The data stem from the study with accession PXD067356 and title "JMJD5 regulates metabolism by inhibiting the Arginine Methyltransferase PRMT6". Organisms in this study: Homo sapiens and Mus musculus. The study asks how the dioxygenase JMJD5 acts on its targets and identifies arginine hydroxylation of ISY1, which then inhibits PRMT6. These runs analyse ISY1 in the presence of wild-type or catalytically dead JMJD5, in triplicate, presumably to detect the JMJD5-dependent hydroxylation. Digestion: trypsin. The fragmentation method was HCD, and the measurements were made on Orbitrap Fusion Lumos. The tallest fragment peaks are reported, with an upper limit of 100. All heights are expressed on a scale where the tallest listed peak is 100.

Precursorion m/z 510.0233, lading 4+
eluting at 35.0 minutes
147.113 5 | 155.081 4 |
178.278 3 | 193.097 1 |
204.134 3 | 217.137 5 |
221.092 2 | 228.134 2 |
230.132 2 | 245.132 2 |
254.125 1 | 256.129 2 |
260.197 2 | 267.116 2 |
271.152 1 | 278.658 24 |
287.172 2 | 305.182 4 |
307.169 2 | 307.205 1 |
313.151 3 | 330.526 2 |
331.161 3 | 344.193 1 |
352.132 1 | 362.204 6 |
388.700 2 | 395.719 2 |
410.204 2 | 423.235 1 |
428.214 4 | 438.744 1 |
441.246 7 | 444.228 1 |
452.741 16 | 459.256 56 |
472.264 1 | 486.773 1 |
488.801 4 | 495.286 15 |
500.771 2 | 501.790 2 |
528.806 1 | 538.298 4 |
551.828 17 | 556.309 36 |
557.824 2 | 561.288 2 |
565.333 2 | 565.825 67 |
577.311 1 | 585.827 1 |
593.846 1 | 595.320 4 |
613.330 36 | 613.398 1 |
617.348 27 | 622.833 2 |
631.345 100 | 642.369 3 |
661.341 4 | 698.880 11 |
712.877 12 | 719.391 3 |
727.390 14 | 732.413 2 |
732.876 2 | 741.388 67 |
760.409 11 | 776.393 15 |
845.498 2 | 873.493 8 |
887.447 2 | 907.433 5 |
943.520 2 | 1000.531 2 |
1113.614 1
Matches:
1. NRSLYRNILMYGPPGTGK (99%)
Modifications: none
Elemental formula: C90H145N27O25S
Calculated mass: 2036.0626 Da
Mass error: +0.7 ppm
Matched intensity: 76%
Cleavages seen: 12 of 17
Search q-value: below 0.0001
Protein's organism: Homo sapiens
Precursor neutral mass: 2036.064 Da
Residues whose order the peaks leave open: N1-R2, S3-R6
Identified fragments: [(147.113, "y1"), (204.134, "y2"), (305.182, "y3"), (362.204, "y4"), (459.256, "y5"), (230.132, "y5++"), (556.309, "y6"), (278.658, "y6++"), (613.330, "y7"), (307.169, "y7++"), (776.393, "y8"), (388.700, "y8++"), (907.433, "y9"), (271.152, "b2"), (395.719, "b6++"), (452.741, "b7++"), (565.825, "b9++"), (631.345, "b10++"), (712.877, "b11++"), (741.388, "b12++"), (287.172, "y3-H2O"), (344.193, "y4-H2O"), (441.246, "y5-H2O"), (538.298, "y6-H2O"), (595.320, "y7-H2O"), (254.125, "b2-NH3"), (887.447, "b7-NH3"), (444.228, "b7-NH3++"), (1000.531, "b8-NH3"), (500.771, "b8-NH3++"), (1113.614, "b9-NH3"), (622.833, "b10-NH3++"), (732.876, "b12-NH3++"), (155.081, "internal-GP"), (193.097, "internal-YG-CO"), (217.137, "internal-LM-CO"), (221.092, "internal-YG"), (228.134, "internal-NI"), (245.132, "internal-LM"), (256.129, "internal-PGT"), (313.151, "internal-PGTG"), (352.132, "internal-MYG"), (410.204, "internal-PPGTG")]